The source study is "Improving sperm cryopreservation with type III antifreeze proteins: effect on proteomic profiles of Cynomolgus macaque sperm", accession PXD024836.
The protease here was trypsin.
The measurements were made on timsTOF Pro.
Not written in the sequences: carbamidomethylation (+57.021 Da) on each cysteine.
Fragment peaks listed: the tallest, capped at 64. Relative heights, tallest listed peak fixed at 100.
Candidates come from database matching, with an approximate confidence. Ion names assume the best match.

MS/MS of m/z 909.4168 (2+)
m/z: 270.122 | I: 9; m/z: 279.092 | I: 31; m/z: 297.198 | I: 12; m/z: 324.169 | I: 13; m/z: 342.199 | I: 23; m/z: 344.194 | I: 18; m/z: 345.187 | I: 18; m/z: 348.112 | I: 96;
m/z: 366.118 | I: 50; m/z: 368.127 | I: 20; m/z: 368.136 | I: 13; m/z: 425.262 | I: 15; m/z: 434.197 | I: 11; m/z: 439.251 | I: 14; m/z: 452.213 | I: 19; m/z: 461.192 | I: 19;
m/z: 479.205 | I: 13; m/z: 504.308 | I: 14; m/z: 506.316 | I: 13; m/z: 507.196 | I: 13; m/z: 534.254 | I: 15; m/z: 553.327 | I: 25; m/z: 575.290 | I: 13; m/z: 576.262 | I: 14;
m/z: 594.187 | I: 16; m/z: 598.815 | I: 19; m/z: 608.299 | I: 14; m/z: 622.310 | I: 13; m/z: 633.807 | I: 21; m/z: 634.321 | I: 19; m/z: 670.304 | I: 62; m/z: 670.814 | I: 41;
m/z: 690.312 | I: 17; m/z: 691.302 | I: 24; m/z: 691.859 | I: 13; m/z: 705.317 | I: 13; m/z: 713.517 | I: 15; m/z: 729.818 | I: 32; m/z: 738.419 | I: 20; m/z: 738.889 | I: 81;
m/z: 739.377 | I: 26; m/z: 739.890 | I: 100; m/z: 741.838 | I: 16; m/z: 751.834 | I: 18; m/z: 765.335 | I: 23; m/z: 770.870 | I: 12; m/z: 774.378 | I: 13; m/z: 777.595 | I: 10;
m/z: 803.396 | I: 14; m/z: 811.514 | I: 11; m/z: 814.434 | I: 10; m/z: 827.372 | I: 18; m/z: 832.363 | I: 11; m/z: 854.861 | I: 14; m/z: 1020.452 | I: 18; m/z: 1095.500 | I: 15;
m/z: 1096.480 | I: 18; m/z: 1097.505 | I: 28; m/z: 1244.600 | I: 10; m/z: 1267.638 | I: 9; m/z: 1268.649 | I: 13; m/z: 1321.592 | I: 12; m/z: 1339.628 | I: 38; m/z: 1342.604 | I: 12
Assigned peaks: 348.11 is b3-H2O; 670.30 is y10^2; 1339.63 is y10; 279.09 is b2; 461.19 is b4-H2O; 690.31 is y5; 1095.50 is y8; 576.26 is b5; 803.40 is y6; 705.32 is b6-H2O; 575.29 is y4; 479.21 is b4; 1321.59 is y10-H2O
Possible peptides: {"DYSLPFYEIDWNQK": 0.90}
PTMs: none
Calculated monoisotopic mass: 1816.8308 Da
Error: -6.5 ppm
Bond coverage: 7 of 13
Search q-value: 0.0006
Residues whose order the peaks leave open: D1-Y2, S3-L4, Y7-E8, W11-K14